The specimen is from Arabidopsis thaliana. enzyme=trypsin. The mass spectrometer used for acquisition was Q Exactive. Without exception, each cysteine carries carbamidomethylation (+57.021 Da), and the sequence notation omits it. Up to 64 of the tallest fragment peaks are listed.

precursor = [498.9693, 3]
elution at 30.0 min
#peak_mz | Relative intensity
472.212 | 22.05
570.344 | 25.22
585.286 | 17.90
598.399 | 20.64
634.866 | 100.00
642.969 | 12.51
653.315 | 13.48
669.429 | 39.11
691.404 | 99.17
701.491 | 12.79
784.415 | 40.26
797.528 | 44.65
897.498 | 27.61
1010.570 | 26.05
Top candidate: ILEDNLKAIIKPQ
Confidence: 99%
Molecular formula: C68H119N17O20
Explained intensity: 80%
Backbone bonds with an ion: 8 of 12
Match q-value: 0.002
From protein: ABC transporter E family member 2 (ABCE2, Q8LPJ4)
Protein's organism: Arabidopsis thaliana
Stretches of unproven order: D4-N5, I10-Q13
Fragment assignments:
mz,ion
570.344,y10++
585.286,b5
598.399,y5
634.866,y11++
669.429,y6
691.404,y12++
797.528,y7
897.498,b8
1010.570,b9